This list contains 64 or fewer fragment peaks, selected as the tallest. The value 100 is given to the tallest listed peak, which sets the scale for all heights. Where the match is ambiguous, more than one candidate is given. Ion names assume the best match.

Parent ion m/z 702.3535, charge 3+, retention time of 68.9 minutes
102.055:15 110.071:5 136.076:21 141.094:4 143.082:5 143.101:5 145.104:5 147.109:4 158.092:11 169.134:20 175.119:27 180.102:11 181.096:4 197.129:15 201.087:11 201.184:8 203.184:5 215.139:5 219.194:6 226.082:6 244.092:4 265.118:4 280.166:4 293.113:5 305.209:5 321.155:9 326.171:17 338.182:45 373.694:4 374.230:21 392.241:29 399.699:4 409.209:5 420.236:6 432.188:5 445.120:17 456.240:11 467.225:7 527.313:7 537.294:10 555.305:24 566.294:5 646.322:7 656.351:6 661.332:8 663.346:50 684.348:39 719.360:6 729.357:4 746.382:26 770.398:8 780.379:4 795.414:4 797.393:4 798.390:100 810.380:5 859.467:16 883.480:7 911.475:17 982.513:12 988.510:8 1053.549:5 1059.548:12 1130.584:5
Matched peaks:
102.055 → imm E
136.076 → imm Y
143.082 → int AA
158.092 → y1-NH3+
169.134 → int PV-CO
175.119 → y1+
197.129 → int PV
201.087 → int AE
226.082 → int EN-H2O
244.092 → int EN
265.118 → int YE-CO
293.113 → int YE
305.209 → tag ion
321.155 → y2-NH3+
326.171 → int PVE
338.182 → y2+
392.241 → b1+
467.225 → y3+
527.313 → a2+
537.294 → b2-H2O+
555.305 → b2+
566.294 → y4+
646.322 → y5-NH3+
656.351 → a3+
663.346 → y5+
684.348 → b3+
746.382 → y6-CH4SO+
770.398 → a4+
780.379 → b4-H2O+
798.390 → b4+
810.380 → y6+
859.467 → y7-CH4SO+
883.480 → a5+
911.475 → b5+
982.513 → b6+
988.510 → y8-CH4SO+
1053.549 → b7+
1059.548 → y9-CH4SO+
1130.584 → y10-CH4SO+
ID: [iTRAQ8plex]-SYENLAAEIM[Oxidation]PVEYR
Match confidence: 0.99
Mods: an iTRAQ 8-plex tag on the N-terminus and oxidation on M10
Chemical formula: C86[13C]7H145N22[15N]O30S
Precursor mass error: -3.2 ppm
Cleavages seen: 13 of 14
Precursor neutral mass: 2104.039 Da
Residues the ladder does not order: E8-I9

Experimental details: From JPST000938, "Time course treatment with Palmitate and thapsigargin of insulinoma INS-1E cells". Sample source (organism): Rattus rattus. Sample details: material: INS-1E insulinoma cells; strain: INS-1E. Proteolysis: trypsin. Setup: LTQ Orbitrap Velos, HCD.